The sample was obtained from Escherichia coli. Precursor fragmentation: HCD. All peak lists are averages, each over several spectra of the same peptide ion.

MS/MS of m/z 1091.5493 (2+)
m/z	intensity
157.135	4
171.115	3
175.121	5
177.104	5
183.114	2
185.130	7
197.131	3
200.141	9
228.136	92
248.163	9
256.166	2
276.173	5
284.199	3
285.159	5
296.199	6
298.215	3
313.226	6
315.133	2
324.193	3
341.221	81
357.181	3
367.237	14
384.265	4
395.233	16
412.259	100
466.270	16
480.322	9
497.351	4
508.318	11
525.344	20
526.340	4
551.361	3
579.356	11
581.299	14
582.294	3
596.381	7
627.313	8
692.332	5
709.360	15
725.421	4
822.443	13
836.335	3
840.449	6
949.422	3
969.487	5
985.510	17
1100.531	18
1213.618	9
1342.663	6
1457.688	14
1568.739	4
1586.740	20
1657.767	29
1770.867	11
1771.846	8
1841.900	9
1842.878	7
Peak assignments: y_2 (248.163), y_3 (395.233), y_4 (466.270), y_5 (581.299), y_6 (709.360), y_7 (822.443), y_8 (985.510), y_9 (1100.531), y_10 (1213.618), y_11 (1342.663), y_12 (1457.688), y_13 (1586.740), y_14 (1657.767), y_15 (1770.867), y_16 (1841.900), b_1 (171.115), b_2 (228.136), b_3 (341.221), b_4 (412.259), b_5 (525.344), b_6 (596.381), b_7 (725.421), b_8 (840.449), b_9 (969.487), y_6-NH3 (692.332), y_13-H2O (1568.739), a_2 (200.141), a_3 (313.226), a_4 (384.265), a_5 (497.351), int. LA-CO (157.135), int. LA (185.130), int. ALA (256.166), int. LAL (298.215), int. QDA (315.133), int. LQD (357.181), b_5+i (526.340), y_5+i (582.294), y_15+i (1771.846), y_16+i (1842.878)
Top hit: [Carbamidomethyl]-LGLALAEDEIDYLQDAFTK
Confidence: very strong
Modified residues: carbamidomethylation on the N-terminus; Molecular formula: C98H152N22O34; Theoretical neutral mass: 2181.0841 Da; Share of listed intensity explained: 86%; Bonds covered: 17 of 18; Taxon: Escherichia coli; Order taken from the database: T18-K19